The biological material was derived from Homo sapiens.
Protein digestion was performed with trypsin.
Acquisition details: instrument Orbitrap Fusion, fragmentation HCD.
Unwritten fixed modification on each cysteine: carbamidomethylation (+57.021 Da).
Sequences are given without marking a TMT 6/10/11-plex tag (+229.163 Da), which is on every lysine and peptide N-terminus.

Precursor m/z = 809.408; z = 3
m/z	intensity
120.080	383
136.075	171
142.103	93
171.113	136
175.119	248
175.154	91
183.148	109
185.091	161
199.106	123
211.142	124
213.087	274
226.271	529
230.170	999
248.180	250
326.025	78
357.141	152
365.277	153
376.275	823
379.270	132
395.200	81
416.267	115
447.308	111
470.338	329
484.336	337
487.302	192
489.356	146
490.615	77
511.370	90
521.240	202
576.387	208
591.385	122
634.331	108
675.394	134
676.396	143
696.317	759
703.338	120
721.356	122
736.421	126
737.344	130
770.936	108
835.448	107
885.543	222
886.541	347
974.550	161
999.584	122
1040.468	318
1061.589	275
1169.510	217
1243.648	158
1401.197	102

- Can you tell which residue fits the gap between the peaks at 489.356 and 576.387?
  The match is serine (S): gap 87.031, residue mass 87.032.

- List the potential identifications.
  MCISGFDEPVPDLCSLK
Match confidence: 99%

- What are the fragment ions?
  120.080 immonium F, 230.170 tag ion, 376.275 y1, 489.356 y2, 521.240 b2, 576.387 y3, 634.331 b3, 703.338 b4-H2O, 721.356 b4, 736.421 y4, 1040.468 b7, 1061.589 y7, 1169.510 b8

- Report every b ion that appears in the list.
  b2, b3, b4, b7 and b8.

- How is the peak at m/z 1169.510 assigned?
  Identity of m/z 1169.510: b8 - the first 8 residues (MCISGFDE), charge 1+.

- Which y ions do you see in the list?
  y1, y2, y3, y4 and y7.